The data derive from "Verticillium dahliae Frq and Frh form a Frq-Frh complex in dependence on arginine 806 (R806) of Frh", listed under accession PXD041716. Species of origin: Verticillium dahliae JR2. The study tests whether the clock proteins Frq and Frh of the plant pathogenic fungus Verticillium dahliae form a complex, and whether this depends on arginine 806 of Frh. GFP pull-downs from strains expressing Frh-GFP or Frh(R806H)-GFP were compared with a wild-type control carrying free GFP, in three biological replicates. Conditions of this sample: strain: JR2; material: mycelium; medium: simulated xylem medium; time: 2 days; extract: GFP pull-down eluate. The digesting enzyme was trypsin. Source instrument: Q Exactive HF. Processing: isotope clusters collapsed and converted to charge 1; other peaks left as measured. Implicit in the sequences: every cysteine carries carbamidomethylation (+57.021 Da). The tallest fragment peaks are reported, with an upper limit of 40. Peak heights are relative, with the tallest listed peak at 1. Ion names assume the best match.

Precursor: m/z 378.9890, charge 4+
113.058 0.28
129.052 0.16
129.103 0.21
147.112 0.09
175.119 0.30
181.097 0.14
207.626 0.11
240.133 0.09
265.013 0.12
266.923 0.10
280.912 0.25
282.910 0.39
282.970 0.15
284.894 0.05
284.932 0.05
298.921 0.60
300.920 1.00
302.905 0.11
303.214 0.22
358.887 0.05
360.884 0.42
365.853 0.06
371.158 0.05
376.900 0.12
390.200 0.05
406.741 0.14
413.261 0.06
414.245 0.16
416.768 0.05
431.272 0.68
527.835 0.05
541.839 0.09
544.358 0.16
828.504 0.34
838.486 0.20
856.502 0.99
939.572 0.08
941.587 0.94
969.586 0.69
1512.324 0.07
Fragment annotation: 175.119 y1 | 207.626 y3-NH3^2 | 413.261 y3-H2O | 414.245 y3-NH3 | 431.272 y3 | 541.839 b10^2 | 544.358 y4 | 941.587 a9 | 969.586 b9
Likeliest peptide: YILPGVRAVLKQR
How sure: 90%
Modifications: none | Elemental formula: C70H121N21O16 | Calculated mass: 1511.9300 Da | Error: -2.1 ppm | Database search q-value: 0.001 | Measured neutral mass: 1511.927 Da | Stretches of unproven order: Y1-V9, K11-Q12